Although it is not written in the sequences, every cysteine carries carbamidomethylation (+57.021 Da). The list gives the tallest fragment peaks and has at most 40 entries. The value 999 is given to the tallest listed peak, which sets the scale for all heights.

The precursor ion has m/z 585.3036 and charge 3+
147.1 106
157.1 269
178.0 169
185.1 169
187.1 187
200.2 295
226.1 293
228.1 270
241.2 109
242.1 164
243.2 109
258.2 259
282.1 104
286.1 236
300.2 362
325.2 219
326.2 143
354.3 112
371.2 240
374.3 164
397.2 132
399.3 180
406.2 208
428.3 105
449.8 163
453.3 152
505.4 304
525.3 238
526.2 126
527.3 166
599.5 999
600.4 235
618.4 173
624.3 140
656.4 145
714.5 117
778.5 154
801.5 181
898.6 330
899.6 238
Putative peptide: VGELQELSPSDPQVQK 0.99
Mods: none
Chemical formula: C75H124N20O28
Intensity explained: 52%
Bonds covered: 11 of 15
Order taken from the database: V1-G2, L7-S8, P12-Q13, V14-Q15
Identified fragments:
147.1 106 y1
157.1 269 b2
178.0 169 n/a
185.1 169 n/a
187.1 187 n/a
200.2 295 n/a
226.1 293 n/a
228.1 270 n/a
241.2 109 n/a
242.1 164 n/a
243.2 109 n/a
258.2 259 a3 or y2-17
282.1 104 n/a
286.1 236 b3
300.2 362 y5^2
325.2 219 n/a
326.2 143 n/a
354.3 112 n/a
371.2 240 a4
374.3 164 y3
397.2 132 n/a
399.3 180 b4
406.2 208 n/a
428.3 105 n/a
449.8 163 y8^2
453.3 152 n/a
505.4 304 n/a
525.3 238 n/a
526.2 126 n/a
527.3 166 b5
599.5 999 y5
600.4 235 y5 iso1
618.4 173 n/a
624.3 140 n/a
656.4 145 b6
714.5 117 y6
778.5 154 n/a
801.5 181 y7
898.6 330 y8
899.6 238 y8 iso1

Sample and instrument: The peptides result from digestion with trypsin. The peptide ions were fragmented by HCD. Fragment m/z values are accurate only to about 0.5.